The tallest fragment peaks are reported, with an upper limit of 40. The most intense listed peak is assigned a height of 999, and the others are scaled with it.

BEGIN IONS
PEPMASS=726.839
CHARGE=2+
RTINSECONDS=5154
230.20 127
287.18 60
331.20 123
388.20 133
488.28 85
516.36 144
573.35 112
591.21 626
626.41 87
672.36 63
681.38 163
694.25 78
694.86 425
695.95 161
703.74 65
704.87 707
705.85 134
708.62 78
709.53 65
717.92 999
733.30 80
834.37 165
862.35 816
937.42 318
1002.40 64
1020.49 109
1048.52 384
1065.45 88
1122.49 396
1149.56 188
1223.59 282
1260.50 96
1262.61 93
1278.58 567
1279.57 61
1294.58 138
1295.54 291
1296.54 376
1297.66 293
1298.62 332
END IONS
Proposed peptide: [TMT6plex]-TGQGC[Carbamidomethyl]EWTER (firm)
Molecular formula: C57[13C]4H94N17[15N]O21S; Cleavages seen: 9 of 9; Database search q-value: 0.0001; Neutral mass: 1451.663 Da
What each peak is: {"y2-NH3": 287.18, "b1": 331.20, "b2 or y3-NH3": 388.20, "a3": 488.28, "b3": 516.36, "b4": 573.35, "y4": 591.21, "p-H2O²⁺": 717.92, "b5": 733.30, "b6": 862.35, "y7": 937.42, "a7": 1020.49, "b7": 1048.52, "y8": 1065.45, "y9": 1122.49, "b8": 1149.56, "b9-H2O": 1260.50, "b9": 1278.58, "b9 iso1": 1279.57}

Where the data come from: Sample organism: Rattus norvegicus. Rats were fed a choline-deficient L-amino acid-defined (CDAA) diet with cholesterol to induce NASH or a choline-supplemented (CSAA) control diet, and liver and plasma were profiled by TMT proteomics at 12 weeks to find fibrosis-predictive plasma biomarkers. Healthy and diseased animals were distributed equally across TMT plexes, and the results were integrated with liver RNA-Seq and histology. For digestion, trypsin was used. Mass spectrometer: Orbitrap Fusion Lumos. Fragmentation method: CID. Expect fragment mass errors of up to 0.5 m/z.